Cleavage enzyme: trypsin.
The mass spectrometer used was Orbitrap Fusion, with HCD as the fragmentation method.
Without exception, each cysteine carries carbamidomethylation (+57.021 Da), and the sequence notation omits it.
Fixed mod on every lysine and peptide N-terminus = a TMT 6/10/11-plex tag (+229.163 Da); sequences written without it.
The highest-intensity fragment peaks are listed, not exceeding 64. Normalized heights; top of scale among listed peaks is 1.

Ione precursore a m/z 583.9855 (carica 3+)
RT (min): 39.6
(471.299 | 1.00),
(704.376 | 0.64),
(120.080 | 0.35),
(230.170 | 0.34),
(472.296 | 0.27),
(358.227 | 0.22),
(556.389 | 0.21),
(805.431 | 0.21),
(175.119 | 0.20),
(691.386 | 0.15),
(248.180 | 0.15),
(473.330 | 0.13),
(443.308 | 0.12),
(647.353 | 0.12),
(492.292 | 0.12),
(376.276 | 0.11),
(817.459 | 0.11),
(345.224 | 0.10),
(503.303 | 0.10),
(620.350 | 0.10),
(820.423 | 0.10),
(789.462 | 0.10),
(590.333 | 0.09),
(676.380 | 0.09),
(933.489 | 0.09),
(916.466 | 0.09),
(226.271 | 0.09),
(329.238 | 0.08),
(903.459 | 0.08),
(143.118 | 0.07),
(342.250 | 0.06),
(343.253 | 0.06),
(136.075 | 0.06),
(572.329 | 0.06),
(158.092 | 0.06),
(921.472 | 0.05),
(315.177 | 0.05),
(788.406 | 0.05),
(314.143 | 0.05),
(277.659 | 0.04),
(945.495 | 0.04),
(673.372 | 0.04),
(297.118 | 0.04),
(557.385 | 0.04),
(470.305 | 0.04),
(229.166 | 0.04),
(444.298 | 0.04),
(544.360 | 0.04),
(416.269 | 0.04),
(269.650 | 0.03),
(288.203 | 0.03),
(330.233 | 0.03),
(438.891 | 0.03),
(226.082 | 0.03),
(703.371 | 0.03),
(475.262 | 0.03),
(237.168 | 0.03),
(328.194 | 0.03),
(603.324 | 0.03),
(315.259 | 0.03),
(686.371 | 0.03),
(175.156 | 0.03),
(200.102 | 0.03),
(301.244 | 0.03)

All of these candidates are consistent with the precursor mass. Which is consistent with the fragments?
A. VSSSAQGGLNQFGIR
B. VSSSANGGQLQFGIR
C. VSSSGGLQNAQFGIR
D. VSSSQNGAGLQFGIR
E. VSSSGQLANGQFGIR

C
Matched b and y ions: 10 for A, 9 for B, 15 for C, 9 for D and 10 for E.

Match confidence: 99%
Marked peaks:
y1 175.12
y2 288.20
y3 345.22
y4 492.29
y5 620.35
y6 691.39
y7 805.43
y8 933.49
b1 329.24
b2 416.27
b3 503.30
b4 590.33
b5 647.35
b6 704.38
b7 817.46
y1-17 158.09
y3-17 328.19
y4-17 475.26
y5-17 603.32
y7-17 788.41
y8-17 916.47
b4-18 572.33
b6-18 686.37
a1 301.24
a6 676.38
a7 789.46
internal AQ 200.10
internal QNA 314.14
immonium F 120.08
tag ion 230.17